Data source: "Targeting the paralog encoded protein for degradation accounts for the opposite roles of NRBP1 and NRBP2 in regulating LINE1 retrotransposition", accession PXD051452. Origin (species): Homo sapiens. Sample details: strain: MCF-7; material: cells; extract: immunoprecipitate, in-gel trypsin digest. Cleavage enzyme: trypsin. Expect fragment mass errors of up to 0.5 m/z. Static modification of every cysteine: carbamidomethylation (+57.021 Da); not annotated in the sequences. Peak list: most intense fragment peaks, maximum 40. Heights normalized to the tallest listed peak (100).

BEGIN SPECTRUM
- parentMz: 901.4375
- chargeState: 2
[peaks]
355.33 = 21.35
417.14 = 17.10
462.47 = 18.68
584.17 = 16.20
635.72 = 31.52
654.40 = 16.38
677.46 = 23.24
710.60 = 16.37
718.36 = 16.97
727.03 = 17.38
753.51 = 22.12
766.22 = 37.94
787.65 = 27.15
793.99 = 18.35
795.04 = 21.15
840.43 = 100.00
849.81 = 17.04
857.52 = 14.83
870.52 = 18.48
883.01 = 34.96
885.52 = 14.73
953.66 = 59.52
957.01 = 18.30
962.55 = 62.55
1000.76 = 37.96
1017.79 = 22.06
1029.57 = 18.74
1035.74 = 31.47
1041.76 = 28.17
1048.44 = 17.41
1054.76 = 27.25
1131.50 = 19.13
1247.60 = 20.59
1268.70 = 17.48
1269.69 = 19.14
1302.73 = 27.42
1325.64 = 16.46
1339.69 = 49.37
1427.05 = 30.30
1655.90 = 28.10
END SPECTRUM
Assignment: DPYTE(+14.02)QTISLFQAM(+15.99)K
P(correct): 0.85
Close rivals: other (0.15)
Mods: methylation on E5 and oxidation on M14 | Chemical formula: C80H124N18O27S | Intensity explained: 31% | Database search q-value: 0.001 | Source protein: Plectin (PLEC, Q15149) | Species: Homo sapiens
Assigned peaks: {"753.51": "y6", "840.43": "y7 +S", "953.66": "y8 +I", "1054.76": "y9 +T", "1427.05": "y12 +TE(+14.02)Q", "962.55": "b8", "1655.90": "b14"}